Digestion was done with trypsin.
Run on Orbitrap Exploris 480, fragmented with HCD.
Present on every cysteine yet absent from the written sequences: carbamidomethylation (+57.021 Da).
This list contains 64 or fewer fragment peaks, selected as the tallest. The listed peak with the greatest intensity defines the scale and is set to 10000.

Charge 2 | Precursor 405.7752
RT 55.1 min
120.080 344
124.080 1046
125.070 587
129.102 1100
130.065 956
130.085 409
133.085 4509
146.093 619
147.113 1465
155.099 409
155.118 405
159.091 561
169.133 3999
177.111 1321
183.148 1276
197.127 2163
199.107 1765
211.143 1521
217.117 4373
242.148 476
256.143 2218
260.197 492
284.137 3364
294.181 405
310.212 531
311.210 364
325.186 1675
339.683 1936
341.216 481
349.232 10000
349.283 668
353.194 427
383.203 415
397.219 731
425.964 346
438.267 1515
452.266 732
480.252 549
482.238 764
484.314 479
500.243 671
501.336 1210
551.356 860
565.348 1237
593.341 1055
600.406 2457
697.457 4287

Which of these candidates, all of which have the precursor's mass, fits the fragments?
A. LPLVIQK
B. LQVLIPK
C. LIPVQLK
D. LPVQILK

Candidate D.

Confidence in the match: 0.99
Assignments: 349.232 -> y6++, 697.457 -> y6, 600.406 -> y5, 325.186 -> int(PVQ), 211.143 -> b2, 438.267 -> b4, 147.113 -> y1, 183.148 -> a2, 501.336 -> y4, 129.102 -> y1-H2O, 551.356 -> b5, 310.212 -> b3, 260.197 -> y2, 341.216 -> int(VQI), 484.314 -> y4-NH3, 130.085 -> y1-NH3